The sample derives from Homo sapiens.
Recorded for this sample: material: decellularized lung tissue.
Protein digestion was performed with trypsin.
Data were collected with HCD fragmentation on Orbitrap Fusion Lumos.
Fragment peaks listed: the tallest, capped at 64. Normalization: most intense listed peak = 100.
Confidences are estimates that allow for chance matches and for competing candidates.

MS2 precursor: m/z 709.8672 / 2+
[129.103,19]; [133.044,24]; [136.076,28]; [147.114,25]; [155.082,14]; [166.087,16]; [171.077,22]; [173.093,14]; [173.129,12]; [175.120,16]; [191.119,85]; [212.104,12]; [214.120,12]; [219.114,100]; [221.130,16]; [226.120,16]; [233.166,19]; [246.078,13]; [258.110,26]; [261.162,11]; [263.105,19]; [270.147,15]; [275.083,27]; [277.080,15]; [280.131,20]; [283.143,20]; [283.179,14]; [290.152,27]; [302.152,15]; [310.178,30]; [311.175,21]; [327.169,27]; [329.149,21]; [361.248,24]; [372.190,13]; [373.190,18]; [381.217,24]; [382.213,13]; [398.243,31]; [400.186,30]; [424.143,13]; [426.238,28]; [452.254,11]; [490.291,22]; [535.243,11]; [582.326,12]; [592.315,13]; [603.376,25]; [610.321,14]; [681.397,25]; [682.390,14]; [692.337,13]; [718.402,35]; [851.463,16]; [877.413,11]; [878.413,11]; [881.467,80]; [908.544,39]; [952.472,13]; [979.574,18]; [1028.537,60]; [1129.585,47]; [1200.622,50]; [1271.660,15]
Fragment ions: [(147.114, "y_1 +K"), (361.248, "y_3 +TL"), (490.291, "y_4 +E"), (603.376, "y_5 +I"), (718.402, "y_6 +D"), (881.467, "y_7 +Y"), (1028.537, "y_8 +F"), (1129.585, "y_9 +T"), (1200.622, "y_10 +A"), (1271.660, "y_11 +A"), (219.114, "b_2 +FA"), (290.152, "b_3 +A"), (129.103, "y_1-H2O"), (373.190, "b_4-H2O"), (191.119, "a_2"), (155.082, "internal AT-H2O"), (173.093, "internal AT"), (136.076, "immonium Y")]
Rank 1: FAATFYDIETLK, 0.99
Mods: none | Molecular formula: C68H99N13O20 | Backbone bonds with an ion: 10 of 11 | From protein: Vascular endothelial growth factor D (VEGFD, O43915) | Location: 89-100 | Species: Homo sapiens | Measured neutral mass: 1417.720 Da